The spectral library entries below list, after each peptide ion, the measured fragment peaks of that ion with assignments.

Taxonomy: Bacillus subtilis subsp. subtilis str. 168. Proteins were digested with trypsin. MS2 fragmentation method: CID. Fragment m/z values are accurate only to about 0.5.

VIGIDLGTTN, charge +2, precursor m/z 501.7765
185.05|39, 187.20|32, 205.18|34, 213.16|93 b2, 229.19|32, 233.09|57, 234.18|37 y2, 240.19|297,
241.14|48, 245.23|45, 249.01|36, 251.06|140, 269.14|109, 270.20|62, 297.30|39, 333.24|42,
335.22|31 y3, 353.20|314, 354.29|58, 355.25|163 a4, 356.20|74, 368.22|55, 370.33|39, 372.50|30,
373.54|38, 374.17|153 y4-H2O, 375.17|35, 381.45|31, 382.29|119, 383.24|245 b4, 385.16|69, 386.24|34,
388.32|44, 391.48|115, 392.19|473 y4, 399.35|68, 413.53|30, 414.28|36, 421.94|79, 426.47|35,
427.44|141, 429.27|31, 435.95|419, 445.31|41, 456.38|32, 457.36|67, 459.31|43, 466.32|43,
469.39|43, 470.32|84 a5, 472.11|42, 473.34|87, 474.28|49, 479.02|37, 480.32|120 b5-H2O, 482.56|39,
483.58|453, 484.31|189, 485.23|143, 486.19|34, 487.40|62, 489.78|42, 490.74|40, 492.07|333,
492.83|801 p-H2O++, 527.15|35, 572.73|45, 575.35|50, 583.40|51, 597.47|55, 598.11|36, 602.17|42,
605.61|39, 606.41|43, 611.38|999 b6, 612.38|73 b6 isotope, 619.34|36, 620.34|544 y6, 624.50|37, 627.44|105,
628.58|116, 629.47|64, 631.84|36, 636.29|34, 638.85|34, 644.23|130, 660.51|37, 662.78|54,
668.38|73 b7, 672.76|38, 685.46|47, 754.46|32, 757.50|158, 769.48|111 b8, 772.50|59, 790.56|37,
852.51|81 b9-H2O, 854.61|34, 870.62|343 b9, 871.61|68 b9 isotope
Probability correct: 99%